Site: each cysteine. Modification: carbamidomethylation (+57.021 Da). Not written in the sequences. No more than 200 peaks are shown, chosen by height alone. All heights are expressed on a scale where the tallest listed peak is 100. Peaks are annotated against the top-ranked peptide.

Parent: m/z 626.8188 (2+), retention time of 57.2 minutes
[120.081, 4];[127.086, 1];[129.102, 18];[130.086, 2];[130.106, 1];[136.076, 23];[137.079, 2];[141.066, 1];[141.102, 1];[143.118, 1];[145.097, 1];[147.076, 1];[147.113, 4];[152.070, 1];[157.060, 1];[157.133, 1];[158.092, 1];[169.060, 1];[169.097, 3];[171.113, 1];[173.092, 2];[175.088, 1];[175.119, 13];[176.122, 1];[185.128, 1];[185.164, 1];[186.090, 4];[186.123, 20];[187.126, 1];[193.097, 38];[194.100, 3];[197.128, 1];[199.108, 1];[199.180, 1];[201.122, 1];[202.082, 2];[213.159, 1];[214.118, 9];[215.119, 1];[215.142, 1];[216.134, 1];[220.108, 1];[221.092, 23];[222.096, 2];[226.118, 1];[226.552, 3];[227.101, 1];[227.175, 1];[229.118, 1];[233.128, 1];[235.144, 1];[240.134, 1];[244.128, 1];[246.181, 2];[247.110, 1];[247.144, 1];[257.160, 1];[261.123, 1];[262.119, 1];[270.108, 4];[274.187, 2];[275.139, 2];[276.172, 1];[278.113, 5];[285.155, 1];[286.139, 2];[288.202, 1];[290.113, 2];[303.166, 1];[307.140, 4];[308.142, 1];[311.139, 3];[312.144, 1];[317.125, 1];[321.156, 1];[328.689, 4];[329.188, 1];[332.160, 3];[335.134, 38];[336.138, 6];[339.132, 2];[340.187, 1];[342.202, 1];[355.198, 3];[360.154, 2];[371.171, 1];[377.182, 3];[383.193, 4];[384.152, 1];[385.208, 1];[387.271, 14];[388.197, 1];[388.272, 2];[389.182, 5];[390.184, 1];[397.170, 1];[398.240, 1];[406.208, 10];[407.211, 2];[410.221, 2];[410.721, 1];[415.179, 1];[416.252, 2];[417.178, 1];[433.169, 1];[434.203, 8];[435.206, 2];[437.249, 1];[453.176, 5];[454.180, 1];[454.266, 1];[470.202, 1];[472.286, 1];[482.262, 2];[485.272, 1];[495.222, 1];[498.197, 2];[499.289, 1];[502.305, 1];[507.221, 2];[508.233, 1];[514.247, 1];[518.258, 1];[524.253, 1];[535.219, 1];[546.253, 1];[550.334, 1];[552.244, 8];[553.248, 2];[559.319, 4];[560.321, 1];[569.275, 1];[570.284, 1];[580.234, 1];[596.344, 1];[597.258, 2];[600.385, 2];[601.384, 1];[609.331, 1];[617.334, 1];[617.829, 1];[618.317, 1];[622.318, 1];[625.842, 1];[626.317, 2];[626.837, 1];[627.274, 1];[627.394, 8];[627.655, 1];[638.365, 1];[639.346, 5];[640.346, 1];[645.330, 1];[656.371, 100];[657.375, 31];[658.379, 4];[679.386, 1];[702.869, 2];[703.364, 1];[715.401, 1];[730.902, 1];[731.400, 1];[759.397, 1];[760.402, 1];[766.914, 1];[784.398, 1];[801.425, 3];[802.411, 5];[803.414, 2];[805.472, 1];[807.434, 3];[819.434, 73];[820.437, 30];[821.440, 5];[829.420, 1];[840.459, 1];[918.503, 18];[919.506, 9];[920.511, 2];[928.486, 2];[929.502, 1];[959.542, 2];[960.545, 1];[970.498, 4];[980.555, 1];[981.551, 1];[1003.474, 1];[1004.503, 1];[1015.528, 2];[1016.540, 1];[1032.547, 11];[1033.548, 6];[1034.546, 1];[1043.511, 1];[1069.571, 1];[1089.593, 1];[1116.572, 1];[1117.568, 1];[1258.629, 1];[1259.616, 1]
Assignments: 175.119 (y(1) +R), 274.187 (y(2) +V), 387.271 (y(3) +I), 559.319 (y(5) +GD), 656.371 (y(6) +P), 328.689 (y(6)++), 819.434 (y(7) +Y), 410.221 (y(7)++), 918.503 (y(8) +V), 1032.547 (y(9) +N), 221.092 (b(2) +GY), 335.134 (b(3) +N), 434.203 (b(4) +V), 158.092 (y(1)-NH3), 257.160 (y(2)-NH3), 485.272 (y(4)-NH3), 638.365 (y(6)-H2O), 639.346 (y(6)-NH3), 801.425 (y(7)-H2O), 802.411 (y(7)-NH3), 1015.528 (y(9)-NH3), 317.125 (b(3)-H2O), 417.178 (b(4)-NH3), 580.234 (b(5)-NH3), 193.097 (a(2)), 307.140 (a(3)), 406.208 (a(4)), 185.164 (internal-IV-CO), 186.123 (internal-NV-CO), 201.122 (internal-DI-CO), 213.159 (internal-IV), 214.118 (internal-NV), 229.118 (internal-DI), 233.128 (internal-YP-CO), 261.123 (internal-YP), 270.108 (internal-PGD), 278.113 (internal-YN), 286.139 (internal-GDI), 377.182 (internal-YNV), 383.193 (internal-PGDI), 385.208 (internal-GDIV), 433.169 (internal-YPGD), 482.262 (internal-PGDIV), 136.076 (imm(Y)), 137.079 (imm(Y) iso1), 176.122 (y(1) iso1), 187.126 (internal-NV-CO iso1), 194.100 (a(2) iso1), 222.096 (b(2) iso1), 308.142 (a(3) iso1), 329.188 (y(6)++ iso1), 336.138 (b(3) iso1), 388.272 (y(3) iso1), 407.211 (a(4) iso1), 410.721 (y(7)++ iso1), 435.206 (b(4) iso1), 560.321 (y(5) iso1), 640.346 (y(6)-NH3 iso1), 657.375 (y(6) iso1), 658.379 (y(6) iso2), 803.414 (y(7)-NH3 iso1), 820.437 (y(7) iso1), 821.440 (y(7) iso2), 919.506 (y(8) iso1), 920.511 (y(8) iso2), 1016.540 (y(9)-NH3 iso1), 1033.548 (y(9) iso1), 1034.546 (y(9) iso2)
ID: GYNVYPGDIVR (very high)
Chemical formula: C57H85N15O17; Source protein: Periplasmic protein involved in polysaccharide export (Ferpe_0100, H9U9R9); Protein positions: 1018-1028; Species: Fervidobacterium pennivorans; Order not fixed by the main ion series: G1-Y2, G7-D8

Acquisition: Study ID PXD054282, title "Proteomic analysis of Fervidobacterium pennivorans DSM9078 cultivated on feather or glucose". Species sampled: Fervidobacterium pennivorans DSM 9078. The sample: strain: DSM 9078; genome: CP003260. Enzyme used for proteolysis: trypsin. The instrument in this experiment was Orbitrap Exploris 480.